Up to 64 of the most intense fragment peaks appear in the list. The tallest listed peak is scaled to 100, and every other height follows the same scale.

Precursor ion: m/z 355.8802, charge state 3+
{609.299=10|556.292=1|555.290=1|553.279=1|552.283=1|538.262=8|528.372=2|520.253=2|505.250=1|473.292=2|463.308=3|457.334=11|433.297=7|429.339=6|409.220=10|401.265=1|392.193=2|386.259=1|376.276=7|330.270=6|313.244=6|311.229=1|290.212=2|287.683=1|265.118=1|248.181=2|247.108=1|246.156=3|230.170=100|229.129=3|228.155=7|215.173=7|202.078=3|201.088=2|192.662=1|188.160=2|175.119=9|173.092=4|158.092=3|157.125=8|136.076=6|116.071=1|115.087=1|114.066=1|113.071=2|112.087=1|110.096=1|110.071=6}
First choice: K(+229.16)VAEYAR, probability 85%
Elemental formula: C45[13C]4H81N12[15N]O13 | Precursor error: +0.6 ppm | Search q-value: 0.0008 | Residues the ladder does not order: K1-V2
Labelled peaks: y_1 at 175.119, y_2 at 246.156, y_3 at 409.220, y_4 at 538.262, y_5 at 609.299, b_2 at 457.334, b_3 at 528.372, y_1-17 at 158.092, y_2-17 at 229.129, y_3-17 at 392.193, y_4-18 at 520.253, a_1 at 330.270, a_2 at 429.339, R-17 immonium at 112.087, Y immonium at 136.076, tag ion at 230.170

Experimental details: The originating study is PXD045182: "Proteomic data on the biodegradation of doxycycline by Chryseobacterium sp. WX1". Derived from Chryseobacterium sp. P567. Cells lysed in 8 M urea/1% SDS with sonication, BCA quantified, reduced, alkylated, digested; peptides TMT-labelled, pooled, fractionated by high-pH C18 UPLC; fractions analysed on Orbitrap Exploris 480. Sample conditions: strain: WX1; material: cells; time: 24 h; medium: doxycycline degradation medium. Digestion was done with trypsin. Fragment spectra were generated by HCD and measured on Orbitrap Exploris 480.